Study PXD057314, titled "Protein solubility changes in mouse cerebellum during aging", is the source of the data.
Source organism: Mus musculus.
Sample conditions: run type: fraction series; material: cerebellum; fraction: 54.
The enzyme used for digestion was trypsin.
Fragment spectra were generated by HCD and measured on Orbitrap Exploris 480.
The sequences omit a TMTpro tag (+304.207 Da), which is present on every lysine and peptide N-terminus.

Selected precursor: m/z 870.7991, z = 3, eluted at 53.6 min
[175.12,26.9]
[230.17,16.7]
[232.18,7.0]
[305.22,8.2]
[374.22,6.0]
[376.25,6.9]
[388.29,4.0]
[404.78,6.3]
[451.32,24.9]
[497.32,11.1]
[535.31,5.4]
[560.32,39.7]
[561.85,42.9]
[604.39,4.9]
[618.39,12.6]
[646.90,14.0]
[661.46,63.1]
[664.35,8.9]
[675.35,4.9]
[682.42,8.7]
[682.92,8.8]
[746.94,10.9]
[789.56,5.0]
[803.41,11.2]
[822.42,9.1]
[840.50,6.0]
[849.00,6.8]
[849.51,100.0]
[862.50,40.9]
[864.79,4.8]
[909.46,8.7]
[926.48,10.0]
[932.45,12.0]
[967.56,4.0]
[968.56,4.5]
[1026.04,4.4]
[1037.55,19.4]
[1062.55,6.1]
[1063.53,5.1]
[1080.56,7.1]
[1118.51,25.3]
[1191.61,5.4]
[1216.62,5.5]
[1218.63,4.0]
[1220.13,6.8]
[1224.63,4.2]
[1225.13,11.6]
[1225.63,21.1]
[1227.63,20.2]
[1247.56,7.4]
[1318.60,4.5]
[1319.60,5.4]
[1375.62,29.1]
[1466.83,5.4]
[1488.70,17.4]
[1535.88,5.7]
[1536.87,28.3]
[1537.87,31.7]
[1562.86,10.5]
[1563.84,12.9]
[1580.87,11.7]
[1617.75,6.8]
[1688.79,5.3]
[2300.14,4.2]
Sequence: AKNAELGAEGEEQDSVAQR
Estimated confidence: 99%
Modified residues: only the fixed ones
Matched intensity: 38%
Bond coverage: 15 of 18
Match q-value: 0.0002
Observed mass: 2609.375 Da
Order taken from the database: G10-E11, S15-V16, A17-Q18
Peaks accounted for:
[175.12,26.9] y1
[230.17,16.7] unknown
[232.18,7.0] unknown
[305.22,8.2] whole tag
[374.22,6.0] y3
[376.25,6.9] b1
[388.29,4.0] unknown
[404.78,6.3] b2++
[451.32,24.9] unknown
[497.32,11.1] b4++
[535.31,5.4] unknown
[560.32,39.7] y5
[561.85,42.9] b5++
[604.39,4.9] unknown
[618.39,12.6] b6++
[646.90,14.0] b7++
[661.46,63.1] unknown
[664.35,8.9] unknown
[675.35,4.9] y6
[682.42,8.7] b8++
[682.92,8.8] b8++ isotope
[746.94,10.9] b9++
[789.56,5.0] unknown
[803.41,11.2] y7
[822.42,9.1] unknown
[840.50,6.0] unknown
[849.00,6.8] unknown
[849.51,100.0] unknown
[862.50,40.9] unknown
[864.79,4.8] precursor-H2O+++
[909.46,8.7] unknown
[926.48,10.0] unknown
[932.45,12.0] y8
[967.56,4.0] unknown
[968.56,4.5] unknown
[1026.04,4.4] b14++
[1037.55,19.4] unknown
[1062.55,6.1] unknown
[1063.53,5.1] unknown
[1080.56,7.1] unknown
[1118.51,25.3] y10
[1191.61,5.4] unknown
[1216.62,5.5] unknown
[1218.63,4.0] b18++
[1220.13,6.8] unknown
[1224.63,4.2] unknown
[1225.13,11.6] unknown
[1225.63,21.1] unknown
[1227.63,20.2] unknown
[1247.56,7.4] y11
[1318.60,4.5] y12
[1319.60,5.4] y12 isotope
[1375.62,29.1] y13
[1466.83,5.4] unknown
[1488.70,17.4] y14
[1535.88,5.7] unknown
[1536.87,28.3] unknown
[1537.87,31.7] unknown
[1562.86,10.5] unknown
[1563.84,12.9] unknown
[1580.87,11.7] unknown
[1617.75,6.8] y15
[1688.79,5.3] y16
[2300.14,4.2] unknown